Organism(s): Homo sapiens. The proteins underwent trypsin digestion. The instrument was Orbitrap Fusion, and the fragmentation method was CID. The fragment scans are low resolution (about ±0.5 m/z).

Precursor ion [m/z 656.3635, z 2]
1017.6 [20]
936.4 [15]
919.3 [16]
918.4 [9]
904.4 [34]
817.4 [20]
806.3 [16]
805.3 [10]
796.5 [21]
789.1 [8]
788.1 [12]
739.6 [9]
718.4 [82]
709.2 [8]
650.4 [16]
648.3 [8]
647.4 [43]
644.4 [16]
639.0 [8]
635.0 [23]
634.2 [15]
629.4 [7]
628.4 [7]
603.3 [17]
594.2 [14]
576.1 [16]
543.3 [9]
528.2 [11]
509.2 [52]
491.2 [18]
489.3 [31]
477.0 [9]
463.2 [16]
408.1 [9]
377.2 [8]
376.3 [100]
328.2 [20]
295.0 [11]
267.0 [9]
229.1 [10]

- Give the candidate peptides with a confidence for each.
  YMLSVDNLK[TMT6plex]
Posterior probability: 99%
Runners-up: n/a

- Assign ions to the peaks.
  376.3 y1, 489.3 y2, 603.3 y3, 718.4 y4, 817.4 y5, 904.4 y6, 1017.6 y7, 509.2 y7 2+, 295.0 b2, 408.1 b3, 594.2 b5, 709.2 b6, 936.4 b8, 477.0 b4-H2O, 576.1 b5-H2O, 805.3 b7-H2O, 806.3 b7-NH3, 918.4 b8-H2O, 919.3 b8-NH3, 267.0 a2, 647.4 precursor-H2O 2+, 377.2 y1 isotope

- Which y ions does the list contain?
  y1, y2, y3, y4, y5, y6 and y7.

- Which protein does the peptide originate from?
  Dynamin-1 (DNM1, Q05193), residues 563 to 571.

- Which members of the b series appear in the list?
  b2, b3, b5, b6 and b8.